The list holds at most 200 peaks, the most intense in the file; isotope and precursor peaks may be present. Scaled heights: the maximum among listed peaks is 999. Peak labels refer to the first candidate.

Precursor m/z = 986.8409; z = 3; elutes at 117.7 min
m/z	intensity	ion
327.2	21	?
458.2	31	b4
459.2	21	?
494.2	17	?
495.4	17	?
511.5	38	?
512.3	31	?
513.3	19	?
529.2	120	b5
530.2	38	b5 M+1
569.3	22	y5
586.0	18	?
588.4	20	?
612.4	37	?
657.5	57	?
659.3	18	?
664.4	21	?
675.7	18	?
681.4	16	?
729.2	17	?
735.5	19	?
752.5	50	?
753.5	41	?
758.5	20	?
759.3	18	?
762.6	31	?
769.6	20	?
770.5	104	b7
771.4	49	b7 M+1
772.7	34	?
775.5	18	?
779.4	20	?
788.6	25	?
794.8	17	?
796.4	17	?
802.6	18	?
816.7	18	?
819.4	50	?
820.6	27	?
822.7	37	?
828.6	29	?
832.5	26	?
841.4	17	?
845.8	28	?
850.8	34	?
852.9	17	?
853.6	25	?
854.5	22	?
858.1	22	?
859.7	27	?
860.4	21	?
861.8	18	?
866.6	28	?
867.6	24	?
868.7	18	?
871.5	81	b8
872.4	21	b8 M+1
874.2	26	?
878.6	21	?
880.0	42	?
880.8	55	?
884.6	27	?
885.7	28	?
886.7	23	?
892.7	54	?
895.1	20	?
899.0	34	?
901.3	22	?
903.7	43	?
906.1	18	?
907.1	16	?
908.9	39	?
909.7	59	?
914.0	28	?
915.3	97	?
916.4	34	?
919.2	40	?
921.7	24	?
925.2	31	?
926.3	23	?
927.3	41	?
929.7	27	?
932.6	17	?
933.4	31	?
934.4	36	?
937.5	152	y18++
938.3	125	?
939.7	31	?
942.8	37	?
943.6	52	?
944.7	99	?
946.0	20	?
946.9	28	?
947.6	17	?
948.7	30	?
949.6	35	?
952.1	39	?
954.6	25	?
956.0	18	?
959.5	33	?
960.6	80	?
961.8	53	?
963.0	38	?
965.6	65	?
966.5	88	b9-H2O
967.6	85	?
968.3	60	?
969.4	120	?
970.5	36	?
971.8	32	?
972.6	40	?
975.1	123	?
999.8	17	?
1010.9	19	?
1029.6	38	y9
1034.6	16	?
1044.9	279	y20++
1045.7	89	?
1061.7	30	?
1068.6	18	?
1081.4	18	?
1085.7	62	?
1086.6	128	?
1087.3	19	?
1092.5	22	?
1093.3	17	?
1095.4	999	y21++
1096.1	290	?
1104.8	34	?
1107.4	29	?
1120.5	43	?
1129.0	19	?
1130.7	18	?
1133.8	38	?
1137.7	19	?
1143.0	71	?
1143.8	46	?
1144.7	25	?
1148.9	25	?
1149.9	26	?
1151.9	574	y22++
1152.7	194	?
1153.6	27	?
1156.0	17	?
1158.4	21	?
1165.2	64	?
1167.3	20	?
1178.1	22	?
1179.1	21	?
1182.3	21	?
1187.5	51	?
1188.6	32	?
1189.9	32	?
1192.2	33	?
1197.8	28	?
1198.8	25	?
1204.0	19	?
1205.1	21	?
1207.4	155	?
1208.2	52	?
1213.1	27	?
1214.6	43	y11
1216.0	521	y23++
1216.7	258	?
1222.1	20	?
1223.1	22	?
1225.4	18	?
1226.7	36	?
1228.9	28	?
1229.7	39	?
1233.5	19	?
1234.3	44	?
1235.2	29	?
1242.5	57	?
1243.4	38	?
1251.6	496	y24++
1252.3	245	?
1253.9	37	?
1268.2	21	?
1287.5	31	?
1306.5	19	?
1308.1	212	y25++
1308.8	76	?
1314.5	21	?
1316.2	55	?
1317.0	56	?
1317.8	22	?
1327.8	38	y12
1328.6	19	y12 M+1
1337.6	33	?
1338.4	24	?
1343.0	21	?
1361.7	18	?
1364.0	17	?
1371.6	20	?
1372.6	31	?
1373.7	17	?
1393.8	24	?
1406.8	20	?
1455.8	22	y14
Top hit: DTQLAQITLTDDSTGAIANPIHLSTAYK (confidence 99%)
Elemental formula: C128H208N34O46 | Theoretical neutral mass: 2957.4982 Da | Bond coverage: 12 of 27 | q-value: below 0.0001 | Order taken from the database: D1-Q3, L9-T10, D11-T14, G15-A16, A18-N19, P20-L23, S24-K28

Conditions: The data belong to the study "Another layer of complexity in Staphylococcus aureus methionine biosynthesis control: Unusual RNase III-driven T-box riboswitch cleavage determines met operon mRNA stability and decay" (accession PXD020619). Sample organism: Staphylococcus aureus subsp. aureus str. Newman. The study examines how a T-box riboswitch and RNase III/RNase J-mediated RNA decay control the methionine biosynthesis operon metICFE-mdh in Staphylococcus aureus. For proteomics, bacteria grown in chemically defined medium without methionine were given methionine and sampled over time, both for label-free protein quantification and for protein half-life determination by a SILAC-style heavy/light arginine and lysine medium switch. Sample details: strain: Newman; material: cells; medium: chemically defined medium without methionine; treatment: methionine addition after methionine deprivation; dose: 10 mM methionine; time: 60 min after methionine addition; method: Orbitrap Elite, label-free. The proteins underwent trypsin digestion. The fragments were produced by CID. Low-resolution MS/MS; allow 0.5 m/z on fragment masses.